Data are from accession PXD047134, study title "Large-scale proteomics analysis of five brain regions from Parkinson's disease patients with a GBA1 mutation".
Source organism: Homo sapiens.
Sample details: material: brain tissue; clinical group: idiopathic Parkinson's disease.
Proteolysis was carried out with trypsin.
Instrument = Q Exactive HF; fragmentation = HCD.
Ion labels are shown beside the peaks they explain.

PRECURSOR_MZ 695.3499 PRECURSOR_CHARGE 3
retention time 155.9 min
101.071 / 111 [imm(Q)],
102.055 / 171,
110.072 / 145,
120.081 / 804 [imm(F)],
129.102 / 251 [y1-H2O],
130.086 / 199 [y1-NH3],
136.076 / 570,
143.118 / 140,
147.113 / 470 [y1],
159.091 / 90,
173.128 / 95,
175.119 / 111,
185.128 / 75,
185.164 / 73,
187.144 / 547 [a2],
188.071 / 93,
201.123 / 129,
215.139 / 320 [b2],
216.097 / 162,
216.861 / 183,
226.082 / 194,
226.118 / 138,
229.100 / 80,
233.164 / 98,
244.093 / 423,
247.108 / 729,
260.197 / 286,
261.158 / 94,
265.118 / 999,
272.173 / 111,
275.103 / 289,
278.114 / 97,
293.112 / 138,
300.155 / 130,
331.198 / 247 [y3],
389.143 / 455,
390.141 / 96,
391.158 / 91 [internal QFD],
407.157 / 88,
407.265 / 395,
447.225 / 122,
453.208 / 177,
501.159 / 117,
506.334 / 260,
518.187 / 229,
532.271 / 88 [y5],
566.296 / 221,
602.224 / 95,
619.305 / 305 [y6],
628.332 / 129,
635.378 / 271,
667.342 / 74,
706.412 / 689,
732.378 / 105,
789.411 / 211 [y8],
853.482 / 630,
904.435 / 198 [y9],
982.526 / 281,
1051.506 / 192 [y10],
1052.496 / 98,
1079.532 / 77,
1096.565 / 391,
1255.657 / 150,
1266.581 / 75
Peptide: TLFGTNLASQFDGLSSNPSK 99%
Monoisotopic mass: 2083.0222 Da; Backbone bonds with an ion: 8 of 19; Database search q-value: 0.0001; Residues the ladder does not order: T1-L2, F3-Q10, G13-L14, S16-N17, P18-S19
Another precursor seems to contribute: EYNEFAEVFLK, charge 2, m/z 694.84; its peaks: y2 260.197, b2 293.112, b3 407.157, y3 407.265, y4 506.334, y5 635.378, y6 706.412, y7 853.482, y8 982.526, y9 1096.565